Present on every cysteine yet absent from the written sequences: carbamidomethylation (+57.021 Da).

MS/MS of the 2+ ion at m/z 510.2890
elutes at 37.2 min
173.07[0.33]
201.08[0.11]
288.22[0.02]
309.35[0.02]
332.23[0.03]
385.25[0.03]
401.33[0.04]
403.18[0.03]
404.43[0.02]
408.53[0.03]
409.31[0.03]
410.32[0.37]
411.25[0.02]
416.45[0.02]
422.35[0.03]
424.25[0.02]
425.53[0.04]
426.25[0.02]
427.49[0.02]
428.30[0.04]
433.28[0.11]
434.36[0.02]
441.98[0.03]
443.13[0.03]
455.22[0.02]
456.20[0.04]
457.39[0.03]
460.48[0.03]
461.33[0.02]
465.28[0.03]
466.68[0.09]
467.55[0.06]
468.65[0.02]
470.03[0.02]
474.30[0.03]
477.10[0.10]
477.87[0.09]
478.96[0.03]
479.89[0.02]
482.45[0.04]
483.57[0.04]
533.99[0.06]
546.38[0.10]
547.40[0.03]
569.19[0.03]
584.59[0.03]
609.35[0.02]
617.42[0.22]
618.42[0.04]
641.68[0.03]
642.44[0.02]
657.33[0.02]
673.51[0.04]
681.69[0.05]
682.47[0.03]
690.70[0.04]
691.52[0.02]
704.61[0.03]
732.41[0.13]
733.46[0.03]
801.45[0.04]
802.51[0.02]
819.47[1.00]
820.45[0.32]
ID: SISDALTGKK, probability 99%
Theoretical neutral mass: 1018.5659 Da | Error: -2.4 ppm | Explained intensity: 68% | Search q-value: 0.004 | Order taken from the database: G8-K10
Peak identities: {"a2": 173.07, "b2": 201.08, "b3": 288.22, "y3": 332.23, "b4-H2O": 385.25, "b4": 403.18, "y8++": 410.32, "y4": 433.28, "y4 iso1": 434.36, "b5-H2O": 456.20, "y9++": 466.68, "b5": 474.30, "y5": 546.38, "y5 iso1": 547.40, "y6": 617.42, "y6 iso1": 618.42, "y7": 732.41, "y7 iso1": 733.46, "y8-H2O": 801.45, "y8": 819.47, "y8 iso1": 820.45}

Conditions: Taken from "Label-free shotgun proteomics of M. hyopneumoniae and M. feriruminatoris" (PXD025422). Organisms in this study: Mesomycoplasma hyopneumoniae 232 and Mycoplasma feriruminatoris. Sample details: strain: 232; material: cells; medium: Hayflick medium without glucose with 0.5% sodium pyruvate; time: 48 h growth. Proteolysis was carried out with trypsin. Tandem mass spectra were obtained on LTQ Orbitrap Velos by means of CID fragmentation. MS2 resolution: low (0.5 m/z tolerance).